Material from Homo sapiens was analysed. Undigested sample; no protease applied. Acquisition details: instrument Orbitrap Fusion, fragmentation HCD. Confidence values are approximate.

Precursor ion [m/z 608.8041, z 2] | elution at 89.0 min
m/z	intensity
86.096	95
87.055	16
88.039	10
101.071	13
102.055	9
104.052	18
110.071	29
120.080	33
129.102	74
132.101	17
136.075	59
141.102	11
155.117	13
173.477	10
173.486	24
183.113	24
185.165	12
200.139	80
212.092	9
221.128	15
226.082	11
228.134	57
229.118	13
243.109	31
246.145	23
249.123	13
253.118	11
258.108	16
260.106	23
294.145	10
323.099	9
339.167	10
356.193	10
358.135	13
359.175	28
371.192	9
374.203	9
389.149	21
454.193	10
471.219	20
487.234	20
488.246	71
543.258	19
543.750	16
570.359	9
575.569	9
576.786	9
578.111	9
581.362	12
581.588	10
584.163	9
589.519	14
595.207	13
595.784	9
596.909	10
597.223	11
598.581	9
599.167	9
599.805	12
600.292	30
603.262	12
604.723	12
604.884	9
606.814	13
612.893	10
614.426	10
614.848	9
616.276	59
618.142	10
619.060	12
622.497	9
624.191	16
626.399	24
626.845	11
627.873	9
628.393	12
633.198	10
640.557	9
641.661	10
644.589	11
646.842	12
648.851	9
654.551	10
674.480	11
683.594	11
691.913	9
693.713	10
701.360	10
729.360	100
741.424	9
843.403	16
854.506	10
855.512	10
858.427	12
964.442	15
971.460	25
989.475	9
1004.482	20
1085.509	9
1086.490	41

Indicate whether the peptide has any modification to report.
No modification to report.

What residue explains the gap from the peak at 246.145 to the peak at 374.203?
The step is 128.058; glutamine (Q) has residue mass 128.059 and matches it.

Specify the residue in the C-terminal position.
Residue: leucine or isoleucine (L/I).

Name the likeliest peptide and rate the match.
NLMQEINQNL (prob. 99%)

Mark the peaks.
| m/z | ion |
|---|---|
| 86.096 | immonium L/I |
| 87.055 | a1 |
| 101.071 | immonium Q |
| 102.055 | immonium E |
| 104.052 | immonium M |
| 132.101 | y1 |
| 200.139 | a2 |
| 228.134 | b2 |
| 229.118 | y2-NH3 |
| 246.145 | y2 |
| 356.193 | y3-H2O |
| 359.175 | b3 |
| 371.192 | internal QEI |
| 374.203 | y3 |
| 389.149 | internal MQE |
| 471.219 | y4-NH3 |
| 487.234 | b4 |
| 488.246 | y4 |
| 600.292 | parent-NH3^2 |
| 616.276 | b5 |
| 701.360 | a6 |
| 729.360 | b6 |
| 843.403 | b7 |
| 858.427 | y7 |
| 971.460 | b8 |
| 989.475 | y8 |
| 1085.509 | b9 |